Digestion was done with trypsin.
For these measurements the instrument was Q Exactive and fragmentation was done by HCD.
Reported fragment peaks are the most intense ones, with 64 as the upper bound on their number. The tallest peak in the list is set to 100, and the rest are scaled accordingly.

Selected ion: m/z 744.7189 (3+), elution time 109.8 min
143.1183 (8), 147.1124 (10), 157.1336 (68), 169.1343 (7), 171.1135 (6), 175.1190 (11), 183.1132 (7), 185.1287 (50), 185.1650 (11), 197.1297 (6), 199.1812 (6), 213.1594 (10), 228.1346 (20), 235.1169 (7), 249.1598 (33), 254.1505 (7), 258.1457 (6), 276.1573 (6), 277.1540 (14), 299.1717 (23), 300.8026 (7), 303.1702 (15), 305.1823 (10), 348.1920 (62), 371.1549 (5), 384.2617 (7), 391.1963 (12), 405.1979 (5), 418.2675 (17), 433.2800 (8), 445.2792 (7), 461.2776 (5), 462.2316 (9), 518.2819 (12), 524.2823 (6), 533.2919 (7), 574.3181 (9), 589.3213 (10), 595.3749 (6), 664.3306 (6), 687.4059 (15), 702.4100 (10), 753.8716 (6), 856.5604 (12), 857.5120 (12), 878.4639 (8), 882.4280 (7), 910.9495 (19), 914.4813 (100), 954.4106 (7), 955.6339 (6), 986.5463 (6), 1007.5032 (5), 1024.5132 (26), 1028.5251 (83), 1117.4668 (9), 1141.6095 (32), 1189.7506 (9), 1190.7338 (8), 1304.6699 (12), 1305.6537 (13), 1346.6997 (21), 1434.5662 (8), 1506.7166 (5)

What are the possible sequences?
ALGGLGSGIC[Carbamidomethyl]PNKETLMDLGTK (99%)

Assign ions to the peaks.
y1 (147.1124), y3 (305.1823), y4 (418.2675), y5 (533.2919), y6 (664.3306), y8 (878.4639), y9 (1007.5032), y12 (1346.6997), y13 (1506.7166), y13(2+) (753.8716), y16(2+) (882.4280), y17(2+) (910.9495), y20(2+) (1024.5132), b2 (185.1287), b4 (299.1717), y5-H2O(2+) (258.1457), a2 (157.1336), internal LGG (228.1346)

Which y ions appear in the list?
y1, y3, y4, y5, y6, y8, y9, y12, y13, y16, y17 and y20.

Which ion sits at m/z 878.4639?
The ion y8 accounts for m/z 878.4639: the last 8 residues (TLMDLGTK), charge 1+.

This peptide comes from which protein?
Carbamoyl-phosphate synthase [ammonia], mitochondrial (Cps1, P07756), residues 591 to 612.

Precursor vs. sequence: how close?
The deviation from the calculated m/z of 744.7169 is +2.6 ppm.